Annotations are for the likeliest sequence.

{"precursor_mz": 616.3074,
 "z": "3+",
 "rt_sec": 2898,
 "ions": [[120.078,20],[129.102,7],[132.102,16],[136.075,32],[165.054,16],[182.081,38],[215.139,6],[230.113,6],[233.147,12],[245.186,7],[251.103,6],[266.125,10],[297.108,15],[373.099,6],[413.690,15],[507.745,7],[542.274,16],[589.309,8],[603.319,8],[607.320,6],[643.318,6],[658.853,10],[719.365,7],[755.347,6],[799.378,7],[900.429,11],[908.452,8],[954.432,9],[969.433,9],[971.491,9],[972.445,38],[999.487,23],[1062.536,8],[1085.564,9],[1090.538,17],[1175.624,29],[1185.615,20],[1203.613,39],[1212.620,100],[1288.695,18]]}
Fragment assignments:
182.081: y1 +Y
297.108: y2 +D
266.125: b2 +HQ
542.274: b4 +YI
643.318: b5 +T
1090.538: b9
1203.613: b10 +I
658.853: b11^2 +I
900.429: b7-18
1185.615: b10-18
1062.536: a9
1175.624: a10
120.078: imm(F)
136.075: imm(Y)
Rank 1: HQYITKM[Oxidation]TAIIFSDY
Match probability: 99%
Also possible: none close
Molecular formula: C85H127N19O25S
Explained intensity: 42%
Protein match: Golgi apparatus protein 1 (GLG1, Q92896)
Position in protein: 217-231
Neutral mass: 1845.900 Da
Order not fixed by the main ion series: H1-Q2, Y3-I4, K6-A9, F12-S13

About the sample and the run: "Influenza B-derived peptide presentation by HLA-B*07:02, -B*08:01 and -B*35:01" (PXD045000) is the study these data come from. The biological source of the sample is Homo sapiens. Conditions of this sample: strain: C1R.B*07:02; material: B-lymphoblastoid cells; genotype: transfected with HLA-B*07:02; treatment: uninfected; extract: HLA class I peptides immunopurified with W6/32 antibody; fraction: pool 7. No digest: the peptides were measured without adding a protease. Source instrument: Q Exactive.